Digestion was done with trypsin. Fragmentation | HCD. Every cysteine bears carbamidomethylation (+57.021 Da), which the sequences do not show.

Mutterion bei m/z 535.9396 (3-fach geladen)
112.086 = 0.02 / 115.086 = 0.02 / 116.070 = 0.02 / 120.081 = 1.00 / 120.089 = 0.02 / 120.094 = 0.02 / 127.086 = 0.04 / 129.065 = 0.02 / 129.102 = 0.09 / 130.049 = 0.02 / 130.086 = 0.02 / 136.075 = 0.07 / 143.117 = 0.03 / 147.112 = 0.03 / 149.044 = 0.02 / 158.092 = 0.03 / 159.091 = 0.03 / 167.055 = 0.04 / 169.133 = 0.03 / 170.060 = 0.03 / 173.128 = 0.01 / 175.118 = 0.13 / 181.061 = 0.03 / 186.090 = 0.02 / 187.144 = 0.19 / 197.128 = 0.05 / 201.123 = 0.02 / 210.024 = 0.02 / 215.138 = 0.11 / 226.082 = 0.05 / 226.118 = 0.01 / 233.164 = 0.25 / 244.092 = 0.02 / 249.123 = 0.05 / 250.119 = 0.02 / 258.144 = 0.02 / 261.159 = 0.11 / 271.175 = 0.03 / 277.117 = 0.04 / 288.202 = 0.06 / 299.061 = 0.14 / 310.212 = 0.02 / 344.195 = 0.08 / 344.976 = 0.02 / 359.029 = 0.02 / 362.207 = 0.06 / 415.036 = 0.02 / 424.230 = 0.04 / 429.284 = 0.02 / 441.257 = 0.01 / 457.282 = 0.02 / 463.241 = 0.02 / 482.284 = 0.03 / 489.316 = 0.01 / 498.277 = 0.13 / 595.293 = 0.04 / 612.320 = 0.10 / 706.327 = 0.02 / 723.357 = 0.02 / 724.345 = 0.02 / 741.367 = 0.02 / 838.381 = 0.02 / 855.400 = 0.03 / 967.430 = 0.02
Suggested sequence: FLTLFENENGH(ox)IR
Probability correct: 90%
Formula: C72H108N20O22 | Calculated mass: 1604.7947 Da | Matched intensity: 73% | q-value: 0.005 | Measured neutral mass: 1604.797 Da
Fragment matches:
112.086 = 0.02 Imm-R-NH3 / 115.086 = 0.02 unknown / 116.070 = 0.02 unknown / 120.081 = 1.00 Imm-F / 120.089 = 0.02 unknown / 120.094 = 0.02 unknown / 127.086 = 0.04 unknown / 129.065 = 0.02 unknown / 129.102 = 0.09 unknown / 130.049 = 0.02 unknown / 130.086 = 0.02 unknown / 136.075 = 0.07 unknown / 143.117 = 0.03 unknown / 147.112 = 0.03 unknown / 149.044 = 0.02 unknown / 158.092 = 0.03 y1-NH3 / 159.091 = 0.03 unknown / 167.055 = 0.04 unknown / 169.133 = 0.03 unknown / 170.060 = 0.03 unknown / 173.128 = 0.01 unknown / 175.118 = 0.13 y1 / 181.061 = 0.03 unknown / 186.090 = 0.02 unknown / 187.144 = 0.19 internal-LT-CO / 197.128 = 0.05 internal-LT-H2O / 201.123 = 0.02 unknown / 210.024 = 0.02 unknown / 215.138 = 0.11 internal-LT / 226.082 = 0.05 internal-EN-H2O / 226.118 = 0.01 unknown / 233.164 = 0.25 a2 / 244.092 = 0.02 internal-EN / 249.123 = 0.05 internal-FE-CO / 250.119 = 0.02 unknown / 258.144 = 0.02 unknown / 261.159 = 0.11 b2 / 271.175 = 0.03 y2-NH3 / 277.117 = 0.04 internal-FE / 288.202 = 0.06 y2 / 299.061 = 0.14 unknown / 310.212 = 0.02 unknown / 344.195 = 0.08 b3-H2O / 344.976 = 0.02 unknown / 359.029 = 0.02 unknown / 362.207 = 0.06 b3 / 415.036 = 0.02 unknown / 424.230 = 0.04 y3-NH3 / 429.284 = 0.02 unknown / 441.257 = 0.01 y3 / 457.282 = 0.02 b4-H2O / 463.241 = 0.02 unknown / 482.284 = 0.03 unknown / 489.316 = 0.01 unknown / 498.277 = 0.13 y4 / 595.293 = 0.04 y5-NH3 / 612.320 = 0.10 y5 / 706.327 = 0.02 unknown / 723.357 = 0.02 y6-H2O / 724.345 = 0.02 unknown / 741.367 = 0.02 y6 / 838.381 = 0.02 y7-NH3 / 855.400 = 0.03 y7 / 967.430 = 0.02 y8-NH3